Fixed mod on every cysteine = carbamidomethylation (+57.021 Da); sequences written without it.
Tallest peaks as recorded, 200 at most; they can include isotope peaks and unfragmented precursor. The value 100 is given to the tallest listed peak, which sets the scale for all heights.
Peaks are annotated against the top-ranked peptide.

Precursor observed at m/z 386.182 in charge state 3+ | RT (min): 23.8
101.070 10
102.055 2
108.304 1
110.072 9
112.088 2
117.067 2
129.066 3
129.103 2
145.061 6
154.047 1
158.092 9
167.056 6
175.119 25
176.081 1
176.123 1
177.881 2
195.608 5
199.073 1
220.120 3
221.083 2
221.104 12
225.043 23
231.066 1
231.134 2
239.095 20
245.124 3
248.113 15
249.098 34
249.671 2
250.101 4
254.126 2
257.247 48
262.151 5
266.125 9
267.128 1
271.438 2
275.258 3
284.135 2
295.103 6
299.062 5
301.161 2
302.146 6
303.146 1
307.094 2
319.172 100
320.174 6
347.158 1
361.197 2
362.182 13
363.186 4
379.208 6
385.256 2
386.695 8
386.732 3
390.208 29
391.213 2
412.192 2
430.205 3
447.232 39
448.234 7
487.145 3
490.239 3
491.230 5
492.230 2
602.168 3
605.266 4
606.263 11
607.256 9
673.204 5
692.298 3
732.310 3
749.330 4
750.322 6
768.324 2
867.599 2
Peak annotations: y1 +R 175.119, y2 +S 262.151, y3 +G 319.172, y4 +A 390.208, y4^2 195.608, y5 +G 447.232, b2 +QH 266.125, b3 +I 379.208, y1-NH3 158.092, y2-NH3 245.124, y3-H2O 301.161, y3-NH3 302.146, y5-NH3 430.205, b2-H2O 248.113, b2-NH3 249.098, b3-H2O 361.197, b3-NH3 362.182, b4-H2O 490.239, b5-H2O 605.266, b6-H2O 692.298, a1 101.070, int(SG-CO) 117.067, int(GA) 129.066, int(SG) 145.061, imm(E) 102.055, imm(H) 110.072, imm(R-NH3) 112.088, y1 13C 176.123, b2-NH3 13C 250.101, b2 13C 267.128, y3-NH3 13C 303.146, y3 13C 320.174, b3-NH3 13C 363.186, y4 13C 391.213, y5 13C 448.234
Possible identities: {"QHIEDSGAGSR": "firm, 99%"}
PTMs: none
Calculated monoisotopic mass: 1155.5269 Da
Matched intensity: 63%
Bond coverage: 7 of 10
Protein match: Dynein-1, subspecies f (Dhc98D, Q9VAV5)

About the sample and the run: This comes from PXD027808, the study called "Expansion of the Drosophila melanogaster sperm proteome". Taxon: Drosophila melanogaster. Experimental condition: strain: w1118; material: sperm from seminal vesicles; time: 7 days old; medium: cornmeal medium. Proteins were proteolysed with trypsin. For these measurements the instrument was Q Exactive.